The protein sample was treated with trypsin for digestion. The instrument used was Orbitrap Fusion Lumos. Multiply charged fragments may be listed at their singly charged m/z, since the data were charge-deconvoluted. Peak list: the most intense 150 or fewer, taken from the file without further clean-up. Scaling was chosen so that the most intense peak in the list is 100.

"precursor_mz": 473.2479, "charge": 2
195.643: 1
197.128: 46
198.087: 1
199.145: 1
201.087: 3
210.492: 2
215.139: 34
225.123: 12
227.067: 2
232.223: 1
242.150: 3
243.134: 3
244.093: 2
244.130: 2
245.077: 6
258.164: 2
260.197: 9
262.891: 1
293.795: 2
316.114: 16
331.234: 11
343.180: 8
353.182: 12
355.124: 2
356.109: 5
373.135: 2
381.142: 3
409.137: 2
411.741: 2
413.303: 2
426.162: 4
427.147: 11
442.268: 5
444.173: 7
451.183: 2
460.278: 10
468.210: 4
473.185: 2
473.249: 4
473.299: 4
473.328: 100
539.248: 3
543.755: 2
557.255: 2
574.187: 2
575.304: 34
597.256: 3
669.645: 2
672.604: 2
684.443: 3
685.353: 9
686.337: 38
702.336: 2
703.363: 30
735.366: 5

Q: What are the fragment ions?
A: 686.337: y6-NH3 | 215.139: a2 | 575.304: y5 | 703.363: y6 | 316.114: internal DEA | 225.123: b2-H2O | 353.182: b3-H2O | 331.234: y3 | 460.278: y4 | 260.197: y2 | 685.353: y6-H2O | 343.180: y6-H2O^2+ | 444.173: internal QDEA | 245.077: internal DE | 442.268: y4-H2O | 468.210: b4-H2O | 473.249: prec^2+ | 243.134: b2 | 201.087: internal EA | 242.150: internal LQ | 597.256: b5-H2O | 227.067: internal DE-H2O | 373.135: internal QDE | 244.093: internal QD | 355.124: internal QDE-H2O

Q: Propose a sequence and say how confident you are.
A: ELQDEAIK - 99%

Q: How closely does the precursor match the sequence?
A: Calculation gives m/z 473.2480, hence an error of -0.2 ppm.

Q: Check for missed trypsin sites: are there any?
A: None were missed.

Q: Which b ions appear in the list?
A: b2.